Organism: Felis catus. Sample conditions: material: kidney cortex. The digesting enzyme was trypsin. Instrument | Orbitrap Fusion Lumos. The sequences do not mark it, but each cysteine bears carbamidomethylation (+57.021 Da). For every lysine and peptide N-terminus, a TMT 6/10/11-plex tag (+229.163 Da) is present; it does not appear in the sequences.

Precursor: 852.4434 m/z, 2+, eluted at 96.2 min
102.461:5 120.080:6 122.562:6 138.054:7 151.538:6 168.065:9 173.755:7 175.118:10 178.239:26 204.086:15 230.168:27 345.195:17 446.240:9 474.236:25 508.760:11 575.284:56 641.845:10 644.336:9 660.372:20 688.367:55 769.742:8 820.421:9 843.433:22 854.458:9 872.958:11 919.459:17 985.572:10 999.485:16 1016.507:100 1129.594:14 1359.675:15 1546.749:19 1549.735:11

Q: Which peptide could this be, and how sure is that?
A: DETLPPVGFEQSR
Chance of being right: 99%

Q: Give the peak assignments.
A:
ion	m/z
imm. F	120.080
y1	175.118
intact tag	230.168
b1	345.195
a2	446.240
b2	474.236
y9^2	508.760
b3	575.284
a4	660.372
b4	688.367
p-18^2	843.433
y8	919.459
y9-17	999.485
y9	1016.507
y10	1129.594
y12	1359.675